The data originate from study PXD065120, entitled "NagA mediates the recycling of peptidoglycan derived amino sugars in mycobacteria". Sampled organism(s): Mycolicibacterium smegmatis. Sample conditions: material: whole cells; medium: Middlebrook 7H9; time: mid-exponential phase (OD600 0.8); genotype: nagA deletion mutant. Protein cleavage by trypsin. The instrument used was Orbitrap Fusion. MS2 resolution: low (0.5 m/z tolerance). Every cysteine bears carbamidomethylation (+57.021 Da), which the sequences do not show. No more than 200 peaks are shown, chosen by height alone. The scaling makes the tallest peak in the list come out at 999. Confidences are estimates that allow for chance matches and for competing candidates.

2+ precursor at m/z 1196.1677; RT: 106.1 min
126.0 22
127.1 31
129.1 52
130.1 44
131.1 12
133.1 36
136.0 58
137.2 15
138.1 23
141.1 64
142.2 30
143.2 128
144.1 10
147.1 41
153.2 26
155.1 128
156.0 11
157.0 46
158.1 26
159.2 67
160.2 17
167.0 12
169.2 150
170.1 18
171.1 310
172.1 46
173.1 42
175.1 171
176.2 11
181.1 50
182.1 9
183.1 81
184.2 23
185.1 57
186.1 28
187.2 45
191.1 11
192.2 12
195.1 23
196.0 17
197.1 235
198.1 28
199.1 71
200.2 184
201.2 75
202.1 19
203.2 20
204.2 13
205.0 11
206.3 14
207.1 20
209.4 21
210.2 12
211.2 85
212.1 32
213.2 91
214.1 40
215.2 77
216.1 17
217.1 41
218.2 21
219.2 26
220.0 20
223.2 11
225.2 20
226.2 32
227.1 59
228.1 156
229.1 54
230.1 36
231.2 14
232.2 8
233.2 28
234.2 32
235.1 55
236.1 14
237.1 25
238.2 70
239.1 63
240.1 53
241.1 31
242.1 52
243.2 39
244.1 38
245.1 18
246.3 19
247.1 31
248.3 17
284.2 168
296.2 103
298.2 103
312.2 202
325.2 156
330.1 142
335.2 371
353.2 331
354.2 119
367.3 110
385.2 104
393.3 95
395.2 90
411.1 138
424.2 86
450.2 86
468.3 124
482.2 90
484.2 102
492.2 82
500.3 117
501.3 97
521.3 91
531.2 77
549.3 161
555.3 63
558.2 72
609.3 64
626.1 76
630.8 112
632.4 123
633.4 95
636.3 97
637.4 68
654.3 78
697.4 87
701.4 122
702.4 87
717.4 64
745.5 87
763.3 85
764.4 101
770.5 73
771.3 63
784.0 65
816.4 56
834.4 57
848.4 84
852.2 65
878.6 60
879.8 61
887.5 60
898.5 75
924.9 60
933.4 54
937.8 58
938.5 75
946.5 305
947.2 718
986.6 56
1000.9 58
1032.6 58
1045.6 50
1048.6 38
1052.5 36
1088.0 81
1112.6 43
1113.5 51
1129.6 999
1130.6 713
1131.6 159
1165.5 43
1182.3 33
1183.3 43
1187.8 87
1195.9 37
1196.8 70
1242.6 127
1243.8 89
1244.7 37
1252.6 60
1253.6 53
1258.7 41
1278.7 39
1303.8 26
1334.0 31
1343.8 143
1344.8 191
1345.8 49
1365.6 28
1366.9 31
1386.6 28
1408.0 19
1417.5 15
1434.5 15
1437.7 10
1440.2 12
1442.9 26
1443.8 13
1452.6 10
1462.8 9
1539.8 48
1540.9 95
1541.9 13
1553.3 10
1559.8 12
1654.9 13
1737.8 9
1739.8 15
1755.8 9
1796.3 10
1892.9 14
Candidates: {"AVLTDPGPTPVTIPALFAEQVVR": "99%"}
PTMs: none | Calculated monoisotopic mass: 2390.3209 Da | Intensity explained: 30% | Bonds covered: 15 of 22 | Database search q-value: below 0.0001 | From protein: Linear gramicidin synthetase subunit D (mps2, Q3L891) | Protein positions: 31-53 | Residues whose order the peaks leave open: A1-V2, P6-G7, P8-T9, A15-L16, A18-E19, Q20-V22
Peaks accounted for:
143.2 → a_2
153.2 → b_2-H2O
171.1 → b_2
175.1 → y_1
284.2 → b_3
367.3 → b_4-H2O
385.2 → b_4
482.2 → b_5-H2O
484.2 → y_4-NH3
500.3 → b_5
501.3 → y_4
636.3 → b_7-H2O
654.3 → b_7
701.4 → y_6
770.5 → y_14(2+)
834.4 → b_9-H2O
848.4 → y_7
946.5 → y_18(2+)
1032.6 → y_9
1048.6 → b_11
1112.6 → y_10-NH3
1129.6 → y_10
1130.6 → y_10 13C
1242.6 → y_11
1243.8 → y_11 13C
1343.8 → y_12
1442.9 → y_13
1443.8 → y_13 13C
1539.8 → y_14